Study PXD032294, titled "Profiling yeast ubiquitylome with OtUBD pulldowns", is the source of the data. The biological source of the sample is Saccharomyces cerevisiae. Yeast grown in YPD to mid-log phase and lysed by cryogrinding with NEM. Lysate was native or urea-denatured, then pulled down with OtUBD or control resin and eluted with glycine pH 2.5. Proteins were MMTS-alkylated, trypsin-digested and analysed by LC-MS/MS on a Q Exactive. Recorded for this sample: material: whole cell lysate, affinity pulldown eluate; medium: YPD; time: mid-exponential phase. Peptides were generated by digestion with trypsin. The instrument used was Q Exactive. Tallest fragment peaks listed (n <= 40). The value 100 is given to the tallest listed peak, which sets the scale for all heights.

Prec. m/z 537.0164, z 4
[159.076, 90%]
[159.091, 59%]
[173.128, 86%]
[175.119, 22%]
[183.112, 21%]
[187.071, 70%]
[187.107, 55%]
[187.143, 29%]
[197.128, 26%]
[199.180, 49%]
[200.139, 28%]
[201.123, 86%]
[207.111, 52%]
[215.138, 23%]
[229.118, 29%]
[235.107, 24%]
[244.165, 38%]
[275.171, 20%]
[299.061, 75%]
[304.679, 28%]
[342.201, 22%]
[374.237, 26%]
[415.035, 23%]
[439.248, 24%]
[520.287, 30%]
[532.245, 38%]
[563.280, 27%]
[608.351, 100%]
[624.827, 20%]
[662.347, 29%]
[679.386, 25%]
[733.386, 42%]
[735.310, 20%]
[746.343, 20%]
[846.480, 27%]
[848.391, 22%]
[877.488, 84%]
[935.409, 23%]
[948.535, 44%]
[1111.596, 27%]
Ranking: {"GEFSLEFSHYAPTAPHVQK": "99%"}
Formula: C99H141N25O29
Mass error: +1.8 ppm
Matched intensity: 33%
Cleavages seen: 8 of 18
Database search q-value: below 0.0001
From protein: Elongation factor G, mitochondrial (MEF1, P25039)
Position in protein: 730-748
Interpreted peaks:
mz,ion
608.351,y5
159.076,a2
877.488,y8
187.071,b2
304.679,y5^2+
1111.596,y10
374.237,y3
679.386,y6
439.248,y8^2+
624.827,y11^2+
275.171,y2